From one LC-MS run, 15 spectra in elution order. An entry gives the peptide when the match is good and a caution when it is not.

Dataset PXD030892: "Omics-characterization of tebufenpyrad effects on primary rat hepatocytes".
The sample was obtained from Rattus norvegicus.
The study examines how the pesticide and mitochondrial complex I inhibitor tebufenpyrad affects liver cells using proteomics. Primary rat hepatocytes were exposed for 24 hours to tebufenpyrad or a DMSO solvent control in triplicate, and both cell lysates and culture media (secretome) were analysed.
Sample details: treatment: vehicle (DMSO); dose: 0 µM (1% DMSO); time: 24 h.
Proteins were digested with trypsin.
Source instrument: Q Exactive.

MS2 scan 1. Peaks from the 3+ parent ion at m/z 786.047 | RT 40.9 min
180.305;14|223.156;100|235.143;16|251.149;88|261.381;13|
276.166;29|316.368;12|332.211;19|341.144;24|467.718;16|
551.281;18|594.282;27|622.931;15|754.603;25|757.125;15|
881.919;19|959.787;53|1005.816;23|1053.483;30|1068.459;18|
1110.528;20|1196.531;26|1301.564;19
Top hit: HLVDEPQN[+0.9840]LIKQNC[+57.0215]DQFEK
How sure: more likely than not, 70%
Runners-up: HLVDEPQ[+0.9840]NLIKQNC[+57.0215]DQFEK, less likely, 15%; something else, less likely, 15%
Taxon: Bos taurus
Assignments for the first candidate: {"223.156": "a2", "251.149": "b2", "332.211": "b3-H2O", "341.144": "internal PQN[+0.9840]", "467.718": "b8²⁺", "551.281": "y4", "594.282": "b5", "881.919": "y14²⁺", "1053.483": "y17²⁺", "1068.459": "y8", "1196.531": "y9"}

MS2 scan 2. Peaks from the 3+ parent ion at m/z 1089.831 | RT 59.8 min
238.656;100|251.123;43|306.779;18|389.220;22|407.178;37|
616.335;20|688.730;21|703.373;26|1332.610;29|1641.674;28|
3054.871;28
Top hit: MFQMFESSHKDLLFSDDTEC[+57.0215]LSNLQNK isolated at M+3
How sure: about even, 60%
Runners-up: something else, about even, 40%
Assignments: {"251.123": "a2", "389.220": "y3", "407.178": "b3", "616.335": "y5", "703.373": "y6"}

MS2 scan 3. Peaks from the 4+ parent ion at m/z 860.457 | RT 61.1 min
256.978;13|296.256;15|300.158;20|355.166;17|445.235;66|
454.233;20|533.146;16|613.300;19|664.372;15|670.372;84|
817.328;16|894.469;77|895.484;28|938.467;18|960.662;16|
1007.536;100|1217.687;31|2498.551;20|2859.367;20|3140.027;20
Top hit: KGSPDQPLALPLPEQVQEQVQEQVQPKPLES isolated at M+2
How sure: about even, 60%
Runners-up: something else, about even, 40%
Assignments: {"445.235": "y4", "613.300": "b6", "670.372": "y6", "894.469": "b9", "1007.536": "b10", "1217.687": "b12"}

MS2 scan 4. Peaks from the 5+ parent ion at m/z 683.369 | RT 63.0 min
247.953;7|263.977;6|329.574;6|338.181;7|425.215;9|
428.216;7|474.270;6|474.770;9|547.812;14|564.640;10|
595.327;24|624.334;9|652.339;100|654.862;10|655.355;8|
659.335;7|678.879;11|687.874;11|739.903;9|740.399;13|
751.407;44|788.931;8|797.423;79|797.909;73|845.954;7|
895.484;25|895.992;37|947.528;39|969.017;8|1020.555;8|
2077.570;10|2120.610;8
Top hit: KRPIHLSFDVDGLDPVFTPATGTPVVGGLSYR isolated at M+1
How sure: highly likely, 90%
Runners-up: none
Bond coverage: 14 of 31 | Taxon: Rattus norvegicus | Order not shown by the fragments: K1-D9, V10-D11, G12-L13, P19-T23, P24-V25, G28-L29, Y31-R32
Assignments: {"338.181": "y2", "425.215": "y3", "428.216": "internal PATGT", "474.270": "y9²⁺", "474.770": "y9²⁺+i", "547.812": "b9²⁺", "595.327": "y5", "652.339": "y6", "654.862": "b11²⁺", "678.879": "y14-H2O²⁺", "687.874": "y14²⁺", "739.903": "b13²⁺", "740.399": "b13²⁺+i", "751.407": "y7", "797.423": "b14²⁺", "845.954": "b15²⁺", "895.484": "b16²⁺", "895.992": "b16²⁺+i", "947.528": "y9", "969.017": "b17²⁺"}

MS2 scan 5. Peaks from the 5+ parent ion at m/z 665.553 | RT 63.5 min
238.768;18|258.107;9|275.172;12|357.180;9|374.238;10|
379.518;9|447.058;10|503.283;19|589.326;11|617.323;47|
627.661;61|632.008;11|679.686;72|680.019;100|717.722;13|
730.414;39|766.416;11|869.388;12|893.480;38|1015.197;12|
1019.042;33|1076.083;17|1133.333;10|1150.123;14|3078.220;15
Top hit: GVPVKVTNVKDGTTHSTSLDLFMYLNEVAGK isolated at M+3
How sure: highly likely, 90%
Runners-up: none
Bond coverage: 8 of 30 | Taxon: Rattus norvegicus | Order not shown by the fragments: G1-D20, L21-F22, A29-K31
Assignments: {"275.172": "y3", "357.180": "internal LNE", "374.238": "y4", "503.283": "y5", "589.326": "b12-NH3²⁺", "617.323": "y6", "679.686": "b20³⁺", "680.019": "b20³⁺+i", "730.414": "y7", "766.416": "b22³⁺", "893.480": "y8", "1019.042": "b20²⁺"}

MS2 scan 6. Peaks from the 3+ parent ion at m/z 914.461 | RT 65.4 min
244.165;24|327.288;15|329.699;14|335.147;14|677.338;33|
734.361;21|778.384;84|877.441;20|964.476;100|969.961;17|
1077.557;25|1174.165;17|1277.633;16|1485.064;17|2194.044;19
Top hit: M[+15.9949]SVSTLVLQEGATEAEISVTSTQWR isolated at M+2
How sure: highly likely, 90%
Runners-up: none
Bond coverage: 7 of 24 | Taxon: Rattus norvegicus | Order not shown by the fragments: M1-V7, L8-E14, A15-E16, S21-R25
Assignments: {"677.338": "y5", "734.361": "b7", "778.384": "y6", "877.441": "y7", "964.476": "y8", "1077.557": "y9", "1277.633": "y11"}

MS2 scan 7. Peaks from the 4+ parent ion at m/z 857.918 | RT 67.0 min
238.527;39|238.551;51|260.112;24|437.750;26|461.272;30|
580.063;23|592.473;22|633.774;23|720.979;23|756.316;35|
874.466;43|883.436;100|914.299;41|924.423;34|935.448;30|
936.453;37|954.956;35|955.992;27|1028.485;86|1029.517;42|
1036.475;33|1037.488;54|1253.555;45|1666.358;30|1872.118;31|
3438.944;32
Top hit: TVIGDHGDELFSVFGSPFLKDGASEEETNLSK isolated at M+3
How sure: about even, 40%
Runners-up: TVIGDHGDEIFSVFGSPFLKDGASEEETNLSK isolated at M+3, less likely, 20%; something else, about even, 40%
Assignments for the first candidate: {"461.272": "y4", "924.423": "b9", "954.956": "y18²⁺", "1028.485": "y19²⁺", "1036.475": "y9", "1037.488": "b10", "1253.555": "b12-H2O"}

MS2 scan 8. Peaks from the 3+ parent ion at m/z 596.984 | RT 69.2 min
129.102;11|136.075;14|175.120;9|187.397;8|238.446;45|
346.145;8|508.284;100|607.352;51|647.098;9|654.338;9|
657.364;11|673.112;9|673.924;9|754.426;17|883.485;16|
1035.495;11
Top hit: KVNSLDFTEFVSVFR isolated at M+1
How sure: highly likely, 90%
Runners-up: none
Bond coverage: 5 of 14 | Taxon: Rattus norvegicus | Order not shown by the fragments: K1-D6, F7-E9, S12-F14
Assignments: {"175.120": "y1", "508.284": "y4", "607.352": "y5", "657.364": "b6", "754.426": "y6"}

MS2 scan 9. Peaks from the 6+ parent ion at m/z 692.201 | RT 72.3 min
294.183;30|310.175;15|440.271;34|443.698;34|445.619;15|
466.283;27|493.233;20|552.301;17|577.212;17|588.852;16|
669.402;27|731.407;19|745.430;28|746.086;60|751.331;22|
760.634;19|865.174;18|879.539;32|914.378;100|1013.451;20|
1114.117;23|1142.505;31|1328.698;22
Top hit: VMDHPGNYVEPTIVTGLVHDAPIVHKETFAPILYVFK isolated at M+1
How sure: about even, 60%
Runners-up: something else, about even, 40%
Assignments: {"294.183": "y2", "440.271": "y7²⁺", "669.402": "y5", "751.331": "b7", "879.539": "y7", "914.378": "b8", "1013.451": "b9", "1142.505": "b10"}

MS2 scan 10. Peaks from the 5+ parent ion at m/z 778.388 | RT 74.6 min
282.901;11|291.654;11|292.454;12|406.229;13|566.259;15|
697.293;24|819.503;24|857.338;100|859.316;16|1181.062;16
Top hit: HKDIILVVDN[+0.9840]TFMSAYFQRPLALGADIC[+57.0215]MC[+57.0215]SATK isolated at M+1
How sure: less likely, 25%
Runners-up: HKDIILVVDNTFMSAYFQ[+0.9840]RPLALGADIC[+57.0215]MC[+57.0215]SATK isolated at M+1, less likely, 15%; HKDIILVVDNTFMSAYFQRPLALGADIC[+57.0215]MC[+57.0215]SATK isolated at M+2, less likely, 15%; something else, about even, 45%
Assignments for the first candidate: {"406.229": "y4", "566.259": "y5", "697.293": "y6", "819.503": "b7", "857.338": "y7"}

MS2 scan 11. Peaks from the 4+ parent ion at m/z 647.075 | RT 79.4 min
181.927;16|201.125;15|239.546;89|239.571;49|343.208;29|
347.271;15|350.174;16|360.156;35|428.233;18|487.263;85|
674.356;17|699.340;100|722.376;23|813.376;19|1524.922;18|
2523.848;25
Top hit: FFKPAMPFDLMVFVTNPDGSPAR isolated at M+1
How sure: about even, 60%
Runners-up: something else, about even, 40%
Assignments: {"201.125": "internal VT", "343.208": "y3", "350.174": "y7²⁺", "360.156": "internal PFD", "428.233": "internal KPAM", "487.263": "y5", "699.340": "y7", "722.376": "b6", "813.376": "y8"}

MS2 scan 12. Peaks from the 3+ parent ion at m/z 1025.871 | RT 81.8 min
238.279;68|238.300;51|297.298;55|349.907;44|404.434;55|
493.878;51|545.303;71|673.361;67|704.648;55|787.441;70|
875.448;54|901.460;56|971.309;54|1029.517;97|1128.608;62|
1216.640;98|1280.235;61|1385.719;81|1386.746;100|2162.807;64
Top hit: QQLKPYTVELMEQVGLSVQDLQEQLR isolated at M+3
How sure: less likely, 25%
Runners-up: QQ[+0.9840]LKPYTVELMEQVGLSVQDLQEQLR isolated at M+2, less likely, 15%; QQLKPYTVELMEQ[+0.9840]VGLSVQDLQEQLR isolated at M+2, less likely, 15%; Q[+0.9840]QLKPYTVELMEQVGLSVQDLQEQLR isolated at M+2, less likely, 5%; something else, about even, 40%
Assignments for the first candidate: {"545.303": "y4", "673.361": "y5", "901.460": "y7", "1029.517": "y8", "1128.608": "y9", "1385.719": "y12"}

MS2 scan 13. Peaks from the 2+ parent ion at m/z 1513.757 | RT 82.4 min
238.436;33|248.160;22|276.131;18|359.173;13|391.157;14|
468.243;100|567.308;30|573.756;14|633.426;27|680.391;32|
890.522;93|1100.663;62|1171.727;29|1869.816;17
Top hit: GFADQFLFEYSSNYGQAPLPLLVGYTK isolated at M+1
How sure: highly likely, 85%
Runners-up: something else, less likely, 15%
Bond coverage: 8 of 26 | Taxon: Rattus norvegicus | Order not shown by the fragments: G1-A3, Q5-A17, P18-L19, P20-L21, G24-Y25, T26-K27
Assignments: {"248.160": "y2", "276.131": "b3", "391.157": "b4", "468.243": "y4", "567.308": "y5", "633.426": "internal PLPLLV", "680.391": "y6", "890.522": "y8", "1100.663": "y10"}

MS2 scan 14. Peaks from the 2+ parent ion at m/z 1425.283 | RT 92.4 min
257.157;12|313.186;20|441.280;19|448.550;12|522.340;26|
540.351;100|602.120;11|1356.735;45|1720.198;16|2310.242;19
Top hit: LAQKVPTAN[+0.9840]LEDVLPLAEDLTEILSR
How sure: about even, 50%
Runners-up: LAQKVPTANLEDVLPLAEDLTEILSR isolated at M+1, less likely, 5%; something else, about even, 45%
Assignments for the first candidate: {"313.186": "b3", "441.280": "b4", "522.340": "b5-H2O", "540.351": "b5", "1356.735": "y12", "2310.242": "y21"}

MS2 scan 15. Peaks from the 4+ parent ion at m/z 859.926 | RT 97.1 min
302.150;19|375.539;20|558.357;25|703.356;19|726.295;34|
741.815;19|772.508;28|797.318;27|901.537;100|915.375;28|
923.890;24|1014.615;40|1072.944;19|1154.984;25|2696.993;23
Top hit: HEEMAQAFEDWNKTELDSFLIEITANILK isolated at M+1
How sure: highly likely, 90%
Runners-up: none
Bond coverage: 8 of 28 | Order not shown by the fragments: H1-Q6, F8-E15, L16-F19, I23-T24, A25-K29
Assignments: {"558.357": "y5", "726.295": "b6", "772.508": "y7", "797.318": "b7", "901.537": "y8", "915.375": "b15-NH3²⁺", "923.890": "b15²⁺", "1014.615": "y9", "1072.944": "b18-NH3²⁺", "1154.984": "b19²⁺"}